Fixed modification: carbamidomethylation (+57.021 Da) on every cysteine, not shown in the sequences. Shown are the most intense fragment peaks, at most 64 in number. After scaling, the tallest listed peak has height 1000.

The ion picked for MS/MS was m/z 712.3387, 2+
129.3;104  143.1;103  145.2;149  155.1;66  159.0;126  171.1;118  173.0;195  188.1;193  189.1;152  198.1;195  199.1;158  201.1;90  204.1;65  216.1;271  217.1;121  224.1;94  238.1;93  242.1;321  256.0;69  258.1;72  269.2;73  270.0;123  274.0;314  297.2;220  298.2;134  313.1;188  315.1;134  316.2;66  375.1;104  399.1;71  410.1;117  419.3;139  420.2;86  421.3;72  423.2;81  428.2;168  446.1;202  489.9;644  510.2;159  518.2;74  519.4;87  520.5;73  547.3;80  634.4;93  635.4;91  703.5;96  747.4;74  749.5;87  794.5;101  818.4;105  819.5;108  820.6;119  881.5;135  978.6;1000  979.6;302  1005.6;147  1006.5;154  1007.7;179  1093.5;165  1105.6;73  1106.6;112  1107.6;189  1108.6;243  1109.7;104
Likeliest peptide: ATSADPSGNLSFEK, 99%
Calculated mass: 1422.6627 Da
Intensity explained: 42%
Bonds covered: 7 of 13
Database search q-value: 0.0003
Order not shown by the fragments: A1-T2, S3-A4, G8-L10, F12-K14
What each peak is:
145.2	a2
155.1	b2-H2O
173.0	b2
242.1	b3-H2O
258.1	y2-H2O
313.1	b4-H2O
423.2	y3
428.2	b5-H2O
446.1	b5
489.9	y9(2+)
510.2	y4
547.3	y10(2+)
703.5	parent-H2O(2+)
794.5	y7
881.5	y8
978.6	y9
979.6	y9 M+1
1093.5	y10

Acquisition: Biological source: Methylorubrum extorquens PA1. Sample conditions: strain: PA1; material: bacterial cells. Protease for the digest: trypsin. The mass spectrometer used was Orbitrap Fusion, with HCD as the fragmentation method. Fragment masses are of low resolution, good to about 0.5 m/z.